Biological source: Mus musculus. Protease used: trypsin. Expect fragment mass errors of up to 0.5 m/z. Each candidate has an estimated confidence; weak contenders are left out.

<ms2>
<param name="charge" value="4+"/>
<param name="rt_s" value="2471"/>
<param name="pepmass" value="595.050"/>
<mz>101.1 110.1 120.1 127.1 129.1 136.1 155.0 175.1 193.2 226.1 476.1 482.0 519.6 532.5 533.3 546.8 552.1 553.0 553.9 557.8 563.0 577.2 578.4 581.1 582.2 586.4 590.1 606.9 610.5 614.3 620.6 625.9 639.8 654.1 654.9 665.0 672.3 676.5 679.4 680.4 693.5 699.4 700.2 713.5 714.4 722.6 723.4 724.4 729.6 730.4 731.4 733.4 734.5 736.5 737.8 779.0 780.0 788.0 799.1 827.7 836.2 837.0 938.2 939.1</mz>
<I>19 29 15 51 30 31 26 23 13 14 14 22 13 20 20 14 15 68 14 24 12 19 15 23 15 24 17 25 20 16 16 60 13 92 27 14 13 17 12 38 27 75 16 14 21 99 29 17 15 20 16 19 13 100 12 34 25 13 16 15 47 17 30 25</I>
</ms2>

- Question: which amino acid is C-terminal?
  Arginine, symbol R.

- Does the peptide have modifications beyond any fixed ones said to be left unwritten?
  Negative.

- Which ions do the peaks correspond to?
  175.1 y_1 | 733.4 y_6 | 553.0 y_9++ | 610.5 y_10++ | 654.1 y_11++ | 722.6 y_12++ | 779.0 y_13++ | 836.2 y_14++ | 606.9 y_15+++ | 938.2 y_16++ | 625.9 y_16+++ | 680.4 y_17+++ | 699.4 y_18+++ | 155.0 b_2 | 127.1 a_2 | 110.1 H immonium | 120.1 F immonium | 136.1 Y immonium

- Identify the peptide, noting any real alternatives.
    GPQGYGFNLHSDKSRPGQYIR | 0.99

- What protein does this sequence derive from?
  Na(+)/H(+) exchange regulatory cofactor NHE-RF2 (Nherf2, Q9JHL1), residues 157 to 177.

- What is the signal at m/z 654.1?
  At m/z 654.1 the ion is y_11++, which denotes the last 11 residues (SDKSRPGQYIR), charge 2+.

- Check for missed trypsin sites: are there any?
  1 altogether: after K13.

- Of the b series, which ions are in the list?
  b2.